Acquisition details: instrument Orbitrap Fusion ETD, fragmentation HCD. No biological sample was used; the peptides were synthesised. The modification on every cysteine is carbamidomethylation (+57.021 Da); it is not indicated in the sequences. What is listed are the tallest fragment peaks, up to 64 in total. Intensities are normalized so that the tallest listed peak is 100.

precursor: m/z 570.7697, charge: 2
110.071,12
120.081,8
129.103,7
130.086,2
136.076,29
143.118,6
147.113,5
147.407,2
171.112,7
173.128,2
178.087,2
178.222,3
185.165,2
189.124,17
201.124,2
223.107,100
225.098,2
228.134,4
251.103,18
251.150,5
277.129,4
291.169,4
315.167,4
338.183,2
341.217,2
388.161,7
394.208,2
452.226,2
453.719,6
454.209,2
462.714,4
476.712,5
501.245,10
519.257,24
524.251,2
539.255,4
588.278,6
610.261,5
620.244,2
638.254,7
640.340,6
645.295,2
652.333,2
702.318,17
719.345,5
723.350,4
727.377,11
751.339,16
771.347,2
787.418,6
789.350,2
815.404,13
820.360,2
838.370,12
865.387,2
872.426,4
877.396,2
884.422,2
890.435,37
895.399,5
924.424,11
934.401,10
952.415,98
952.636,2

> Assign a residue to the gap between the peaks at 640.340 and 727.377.
The separation is 87.037, consistent with serine (S) at residue mass 87.032.

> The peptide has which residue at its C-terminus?
G = glycine.

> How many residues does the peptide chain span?
11 residues in total.

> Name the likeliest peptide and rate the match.
SYYSHLSGGLG (prob. 99%)

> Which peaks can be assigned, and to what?
110.071 imm H, 136.076 imm Y, 171.112 y2-18, 173.128 int. LS-28, 189.124 y2, 201.124 int. LS, 223.107 a2, 225.098 int. SH, 228.134 y3-18, 251.103 b2, 251.150 int. HL, 315.167 int. LSGG, 338.183 int. SHL, 388.161 int. YSH, 476.712 b9^2, 501.245 int. YSHL, 524.251 b10-18^2, 610.261 a5, 620.244 b5-18, 638.254 b5, 640.340 y7, 723.350 a6, 727.377 y8, 751.339 b6, 820.360 b7-18, 838.370 b7, 872.426 y9-18, 877.396 b8-18, 890.435 y9, 895.399 b8, 924.424 a9, 934.401 b9-18, 952.415 b9